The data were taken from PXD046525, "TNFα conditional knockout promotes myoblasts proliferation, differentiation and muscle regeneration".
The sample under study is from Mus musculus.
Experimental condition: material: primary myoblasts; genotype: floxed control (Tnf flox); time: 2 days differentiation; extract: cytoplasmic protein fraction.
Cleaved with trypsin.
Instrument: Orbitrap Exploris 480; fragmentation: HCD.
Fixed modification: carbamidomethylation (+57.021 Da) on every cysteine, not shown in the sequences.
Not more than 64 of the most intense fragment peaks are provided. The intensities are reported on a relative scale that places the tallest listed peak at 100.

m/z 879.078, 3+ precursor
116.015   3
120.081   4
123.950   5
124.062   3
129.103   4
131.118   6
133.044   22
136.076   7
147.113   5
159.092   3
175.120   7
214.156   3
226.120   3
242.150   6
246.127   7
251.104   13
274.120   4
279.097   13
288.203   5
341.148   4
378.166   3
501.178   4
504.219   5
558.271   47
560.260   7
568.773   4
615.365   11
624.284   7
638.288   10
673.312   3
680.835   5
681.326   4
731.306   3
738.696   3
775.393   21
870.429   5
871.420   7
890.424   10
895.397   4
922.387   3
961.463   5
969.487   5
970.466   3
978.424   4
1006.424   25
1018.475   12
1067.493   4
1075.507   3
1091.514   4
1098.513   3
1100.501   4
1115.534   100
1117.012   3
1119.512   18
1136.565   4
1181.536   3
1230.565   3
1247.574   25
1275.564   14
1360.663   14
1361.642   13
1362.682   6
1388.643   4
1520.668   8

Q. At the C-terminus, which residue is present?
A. Residue: arginine (R).

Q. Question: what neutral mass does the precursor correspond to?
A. Result 2634.212 Da; calc: (m/z − 1.00728) × 3.

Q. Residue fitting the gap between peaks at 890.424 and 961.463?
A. The gap equals 71.039 and corresponds to alanine (A), which has a residue mass of 71.037.

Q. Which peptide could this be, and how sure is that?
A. DYVESHFQLQLCPGADCPMVIR
How sure: confident
Lower-ranked matches: none in contention

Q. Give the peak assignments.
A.
mz,ion
120.081,immonium F
133.044,immonium C(cam)
136.076,immonium Y
175.120,y1
214.156,int. QL-CO
226.120,int. PGA
242.150,int. QL
246.127,int. LC-CO
251.104,a2
274.120,int. LC
279.097,b2
288.203,y2
341.148,int. PGAD
378.166,b3
501.178,int. PGADC
558.271,y10²⁺
560.260,b9²⁺
615.365,y5
624.284,b10²⁺
638.288,y11²⁺
680.835,b11²⁺
731.306,b6
775.393,y6
870.429,y15-H2O²⁺
890.424,y7
922.387,b16-NH3²⁺
961.463,y8
1006.424,b8
1018.475,y9
1091.514,a9
1098.513,y10-NH3
1115.534,y10
1119.512,b9
1230.565,b10-NH3
1247.574,b10
1275.564,y11
1360.663,b11
1388.643,y12
1520.668,b12

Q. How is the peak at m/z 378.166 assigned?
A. At m/z 378.166: b3, corresponding to the first 3 residues (DYV), charge 1+.

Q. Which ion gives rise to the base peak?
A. Ion: y10. m/z: 1115.534. Corresponds to the last 10 residues (PGADCPMVIR), charge 1+.

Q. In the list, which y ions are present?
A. y1, y2, y5, y6, y7, y8, y9, y10, y11 and y12.

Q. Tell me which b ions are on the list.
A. b2, b3, b6, b8, b9, b10, b11 and b12.